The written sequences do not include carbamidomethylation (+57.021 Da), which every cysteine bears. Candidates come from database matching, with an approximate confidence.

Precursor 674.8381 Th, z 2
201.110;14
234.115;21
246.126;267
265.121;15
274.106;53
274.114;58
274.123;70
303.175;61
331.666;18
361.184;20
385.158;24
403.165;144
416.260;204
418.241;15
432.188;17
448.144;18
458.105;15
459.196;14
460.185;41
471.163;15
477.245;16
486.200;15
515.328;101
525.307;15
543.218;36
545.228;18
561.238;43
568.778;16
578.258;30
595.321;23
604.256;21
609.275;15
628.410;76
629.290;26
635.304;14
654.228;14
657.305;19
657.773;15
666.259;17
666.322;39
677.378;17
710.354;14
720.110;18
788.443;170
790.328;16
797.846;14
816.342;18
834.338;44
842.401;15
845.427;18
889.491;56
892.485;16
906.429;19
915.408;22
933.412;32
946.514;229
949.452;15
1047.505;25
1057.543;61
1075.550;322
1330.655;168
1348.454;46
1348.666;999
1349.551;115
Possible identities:
1) CIEGTCIVLAGR - 0.99
Molecular formula: C55H97N17O18S2 | Precursor error: -1.7 ppm | Bonds covered: 8 of 11 | From protein: Cof-like hydrolase (Amuc_1549, B2ULI3) | Species: Akkermansia muciniphila | Neutral mass: 1347.662 Da | Order taken from the database: C1-I2, A10-R12
Fragment matches:
prec: 1348.666
y10: 1075.550
a2: 246.126
y9: 946.514
y4: 416.260
y7: 788.443
b3: 403.165
y5: 515.328
y6: 628.410
b2: 274.123
y3: 303.175
y10-H2O: 1057.543
y8: 889.491
b7: 834.338
b5: 561.238
b4: 460.185
prec-NH3++: 666.322
b5-H2O: 543.218
b8: 933.412
b3-H2O: 385.158
b8-H2O: 915.408
b7-H2O: 816.342
a4: 432.188

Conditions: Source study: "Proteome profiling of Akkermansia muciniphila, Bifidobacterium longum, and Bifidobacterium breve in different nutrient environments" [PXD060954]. Material from Akkermansia muciniphila ATCC BAA-835 was analysed. Sample conditions: strain: ATCC BAA-835; treatment: monoculture; medium: BHI base medium; material: cell pellet; time: 24 h. The enzyme used for digestion was trypsin. Mass spectrometer used: timsTOF Pro.